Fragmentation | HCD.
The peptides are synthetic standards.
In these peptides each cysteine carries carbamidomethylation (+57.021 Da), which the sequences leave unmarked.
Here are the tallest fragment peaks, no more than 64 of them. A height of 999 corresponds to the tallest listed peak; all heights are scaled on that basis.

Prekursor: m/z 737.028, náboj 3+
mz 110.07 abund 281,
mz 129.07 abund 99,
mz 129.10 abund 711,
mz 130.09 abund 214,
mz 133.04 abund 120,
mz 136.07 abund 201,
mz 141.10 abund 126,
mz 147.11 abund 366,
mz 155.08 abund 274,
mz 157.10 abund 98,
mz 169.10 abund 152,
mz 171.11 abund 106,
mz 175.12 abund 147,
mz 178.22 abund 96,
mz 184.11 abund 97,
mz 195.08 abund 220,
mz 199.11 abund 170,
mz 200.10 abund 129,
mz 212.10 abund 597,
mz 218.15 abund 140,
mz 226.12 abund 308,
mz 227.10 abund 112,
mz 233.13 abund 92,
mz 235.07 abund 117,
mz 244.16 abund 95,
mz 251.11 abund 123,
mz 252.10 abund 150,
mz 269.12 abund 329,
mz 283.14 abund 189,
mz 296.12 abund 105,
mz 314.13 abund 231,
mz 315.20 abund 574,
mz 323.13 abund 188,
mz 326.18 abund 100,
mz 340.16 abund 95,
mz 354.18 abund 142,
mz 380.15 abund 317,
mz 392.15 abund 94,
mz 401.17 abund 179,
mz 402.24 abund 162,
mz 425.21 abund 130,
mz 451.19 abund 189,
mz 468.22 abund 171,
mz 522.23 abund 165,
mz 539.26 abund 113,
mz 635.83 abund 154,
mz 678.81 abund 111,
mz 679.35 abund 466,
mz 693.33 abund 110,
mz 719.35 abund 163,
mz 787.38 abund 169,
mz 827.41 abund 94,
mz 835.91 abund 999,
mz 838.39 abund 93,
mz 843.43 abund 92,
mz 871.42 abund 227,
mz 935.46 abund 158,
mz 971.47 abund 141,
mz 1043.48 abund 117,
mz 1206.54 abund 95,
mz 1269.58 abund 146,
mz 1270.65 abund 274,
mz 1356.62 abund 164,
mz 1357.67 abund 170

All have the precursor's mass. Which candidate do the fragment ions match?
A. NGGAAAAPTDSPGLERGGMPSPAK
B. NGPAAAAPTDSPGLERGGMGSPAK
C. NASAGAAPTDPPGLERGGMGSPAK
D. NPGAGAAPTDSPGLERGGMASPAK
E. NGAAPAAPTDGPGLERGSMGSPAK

It is D, NPGAGAAPTDSPGLERGGMASPAK.

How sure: 0.99
Assignments:
147.11 y1 +K
218.15 y2 +A
315.20 y3 +P
402.24 y4 +S
1270.65 y13
635.83 y13++
1357.67 y14 +S
679.35 y14++
787.38 y16++ +TD
835.91 y17++ +P
871.42 y18++ +A
935.46 y20++ +GA
212.10 b2 +NP
269.12 b3 +G
340.16 b4 +A
468.22 b6 +GA
539.26 b7 +A
129.10 y1-H2O
130.09 y1-NH3
827.41 y17-NH3++
195.08 b2-NH3
251.11 b3-H2O
252.10 b3-NH3
323.13 b4-NH3
380.15 b5-NH3
451.19 b6-NH3
522.23 b7-NH3
719.35 b9-H2O
184.11 a2
129.07 int(GA)
141.10 int(AP-CO)
155.08 int(PG)
169.10 int(AP)
171.11 int(GL)
199.11 int(PT)
200.10 int(AGA)
226.12 int(PGA)
283.14 int(PGAG)
296.12 int(PTD-H2O)
314.13 int(PTD)
354.18 int(PGAGA)
401.17 int(PTDS)
425.21 int(PGAGAA)